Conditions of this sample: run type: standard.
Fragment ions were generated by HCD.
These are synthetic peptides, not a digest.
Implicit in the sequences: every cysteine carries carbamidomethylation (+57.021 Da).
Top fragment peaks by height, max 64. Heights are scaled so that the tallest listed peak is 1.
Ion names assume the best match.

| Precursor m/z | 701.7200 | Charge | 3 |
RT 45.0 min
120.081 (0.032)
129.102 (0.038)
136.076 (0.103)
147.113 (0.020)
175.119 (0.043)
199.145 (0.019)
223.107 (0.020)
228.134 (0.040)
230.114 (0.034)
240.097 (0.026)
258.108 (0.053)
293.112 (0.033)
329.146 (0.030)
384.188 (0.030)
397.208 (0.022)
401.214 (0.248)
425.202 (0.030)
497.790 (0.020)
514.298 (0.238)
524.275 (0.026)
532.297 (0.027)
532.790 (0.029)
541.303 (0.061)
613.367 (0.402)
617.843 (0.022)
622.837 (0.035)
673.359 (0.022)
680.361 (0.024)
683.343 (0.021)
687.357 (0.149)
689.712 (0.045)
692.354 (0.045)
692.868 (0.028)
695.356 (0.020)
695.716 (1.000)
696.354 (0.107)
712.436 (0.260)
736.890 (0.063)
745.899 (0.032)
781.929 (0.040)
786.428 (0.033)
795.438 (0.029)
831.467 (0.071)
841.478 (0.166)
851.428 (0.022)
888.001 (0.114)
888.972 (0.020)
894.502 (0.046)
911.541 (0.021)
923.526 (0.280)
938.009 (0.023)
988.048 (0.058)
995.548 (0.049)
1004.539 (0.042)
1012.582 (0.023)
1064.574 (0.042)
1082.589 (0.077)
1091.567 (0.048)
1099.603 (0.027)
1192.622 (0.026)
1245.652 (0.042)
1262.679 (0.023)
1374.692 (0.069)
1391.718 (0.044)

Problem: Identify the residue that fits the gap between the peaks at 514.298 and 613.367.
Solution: A residue mass of 99.068, that of valine (V), matches the observed gap of 99.069.

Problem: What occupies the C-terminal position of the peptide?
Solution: Arginine, i.e. R.

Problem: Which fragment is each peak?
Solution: 175.119 [y1+ +R]; 401.214 [y3+ +PE]; 514.298 [y4+ +I]; 613.367 [y5+ +V]; 712.436 [y6+ +V]; 841.478 [y7+ +E]; 1004.539 [y8+ +Y]; 1091.567 [y9+ +S]; 1192.622 [y10+ +T]; 781.929 [y13++ +RTL]; 831.467 [y14++ +V]; 888.001 [y15++ +L]; 923.526 [y16++ +A]; 988.048 [y17++ +E]; 258.108 [b2+ +QE]; 329.146 [b3+ +A]; 541.303 [b5+ +LV]; 911.541 [b8+ +RTL]; 1012.582 [b9+ +T]; 1099.603 [b10+ +S]; 1262.679 [b11+ +Y]; 1391.718 [b12+ +E]; 696.354 [b12++]; 745.899 [b13++ +V]; 795.438 [b14++ +V]; 384.188 [y3-NH3+]; 240.097 [b2-H2O+]; 425.202 [b4-NH3+]; 524.275 [b5-NH3+]; 894.502 [b8-NH3+]; 995.548 [b9-NH3+]; 497.790 [b9-H2O++]; 1082.589 [b10-NH3+]; 1245.652 [b11-NH3+]; 622.837 [b11-H2O++]; 1374.692 [b12-NH3+]; 687.357 [b12-H2O++]; 736.890 [b13-H2O++]; 786.428 [b14-H2O++]; 230.114 [a2+]; 695.716 [precursor-H2O+++]; 199.145 [int(VV)]; 293.112 [int(YE)]; 136.076 [Y immonium]

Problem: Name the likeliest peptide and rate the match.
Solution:
1) QEALVRTLTSYEVVIPER (99%)

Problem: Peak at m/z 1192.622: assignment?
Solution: Peak at m/z 1192.622, assigned y10+: the last 10 residues (TSYEVVIPER), charge 1+.

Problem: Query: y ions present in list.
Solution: y1, y3, y4, y5, y6, y7, y8, y9, y10, y13, y14, y15, y16 and y17.

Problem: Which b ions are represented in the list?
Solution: b2, b3, b5, b8, b9, b10, b11, b12, b13 and b14.

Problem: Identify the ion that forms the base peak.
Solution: The ion at m/z 695.716 is precursor-H2O+++, corresponding to the whole peptide after loss of water.